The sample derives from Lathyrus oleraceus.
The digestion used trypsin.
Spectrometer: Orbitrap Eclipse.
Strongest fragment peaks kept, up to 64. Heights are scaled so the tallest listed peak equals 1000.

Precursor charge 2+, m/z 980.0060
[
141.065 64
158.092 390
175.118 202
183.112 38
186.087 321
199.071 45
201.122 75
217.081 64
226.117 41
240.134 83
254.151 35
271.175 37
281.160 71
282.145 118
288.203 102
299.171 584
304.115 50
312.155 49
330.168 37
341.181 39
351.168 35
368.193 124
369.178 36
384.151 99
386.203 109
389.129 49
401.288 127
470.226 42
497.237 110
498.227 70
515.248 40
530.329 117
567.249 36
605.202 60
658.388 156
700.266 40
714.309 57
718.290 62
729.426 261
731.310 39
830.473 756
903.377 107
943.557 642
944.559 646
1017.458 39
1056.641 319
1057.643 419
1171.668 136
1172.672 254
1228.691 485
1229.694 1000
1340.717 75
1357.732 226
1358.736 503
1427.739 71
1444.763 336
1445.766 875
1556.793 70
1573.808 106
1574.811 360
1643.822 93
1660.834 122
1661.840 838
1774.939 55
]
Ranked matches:
1. NALSESEGDIITAQELLR, probability 99%
Modifications: none; Formula: C82H139N23O32; Error: +0.9 ppm; Bonds covered: 16 of 17; From protein: Elongation factor Ts, mitochondrial (EFTS, A0A9D4YQ80); Residues: 620-637; Species: Pisum sativum; Order not fixed by the main ion series: N1-A2
Fragment ions: 175.12 is y_1+; 288.20 is y_2+; 401.29 is y_3+; 530.33 is y_4+; 658.39 is y_5+; 729.43 is y_6+; 830.47 is y_7+; 943.56 is y_8+; 1056.64 is y_9+; 1171.67 is y_10+; 1228.69 is y_11+; 1357.73 is y_12+; 1444.76 is y_13+; 1573.81 is y_14+; 1660.83 is y_15+; 186.09 is b_2+; 299.17 is b_3+; 386.20 is b_4+; 515.25 is b_5+; 903.38 is b_9+; 1340.72 is y_12-NH3+; 1427.74 is y_13-NH3+; 1556.79 is y_14-NH3+; 1643.82 is y_15-NH3+; 281.16 is b_3-H2O+; 282.15 is b_3-NH3+; 368.19 is b_4-H2O+; 369.18 is b_4-NH3+; 497.24 is b_5-H2O+; 158.09 is a_2+; 271.18 is a_3+; 183.11 is LS-H2O internal; 199.07 is SE-H2O internal; 201.12 is LS internal; 217.08 is SE internal; 304.12 is SES internal; 312.16 is LSE-H2O internal; 330.17 is LSE internal; 389.13 is SEGD internal; 944.56 is y_8+ isotope; 1057.64 is y_9+ isotope